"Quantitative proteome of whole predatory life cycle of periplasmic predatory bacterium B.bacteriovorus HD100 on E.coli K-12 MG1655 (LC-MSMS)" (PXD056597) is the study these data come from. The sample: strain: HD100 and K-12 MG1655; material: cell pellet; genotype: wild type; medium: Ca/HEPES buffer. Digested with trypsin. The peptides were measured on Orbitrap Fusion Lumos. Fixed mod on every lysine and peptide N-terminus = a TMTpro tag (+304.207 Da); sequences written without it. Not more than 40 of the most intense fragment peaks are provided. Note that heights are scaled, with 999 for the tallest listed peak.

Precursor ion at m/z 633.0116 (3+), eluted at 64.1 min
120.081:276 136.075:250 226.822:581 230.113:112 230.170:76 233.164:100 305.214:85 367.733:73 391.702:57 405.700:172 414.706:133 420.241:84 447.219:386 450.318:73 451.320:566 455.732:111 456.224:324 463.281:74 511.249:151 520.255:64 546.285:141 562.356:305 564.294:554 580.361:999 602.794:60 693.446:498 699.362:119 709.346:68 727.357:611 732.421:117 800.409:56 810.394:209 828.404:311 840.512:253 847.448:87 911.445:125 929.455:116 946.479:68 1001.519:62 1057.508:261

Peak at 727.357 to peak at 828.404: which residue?
The two peaks differ by 101.047; this matches threonine (T), residue mass 101.048.

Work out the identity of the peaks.
451.320 (y1 +K) | 580.361 (y2 +E) | 693.446 (y3 +I) | 840.512 (y4 +F) | 420.241 (b1 +D) | 564.294 (b3 +GS) | 727.357 (b4 +Y) | 828.404 (b5 +T) | 929.455 (b6 +T) | 1057.508 (b7 +Q) | 562.356 (y2-H2O) | 546.285 (b3-H2O) | 709.346 (b4-H2O) | 810.394 (b5-H2O) | 911.445 (b6-H2O) | 699.362 (a4) | 800.409 (a5) | 230.113 (internal-TQ) | 120.081 (immonium F) | 136.075 (immonium Y) | 305.214 (tag ion)

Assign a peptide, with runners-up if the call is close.
DGSYTTQFIEK (99%)

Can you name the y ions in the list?
y1, y2, y3 and y4.

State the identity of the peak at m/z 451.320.
At m/z 451.320: y1, corresponding to the last residue (K), charge 1+.

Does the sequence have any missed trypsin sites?
Missed cleavages: none.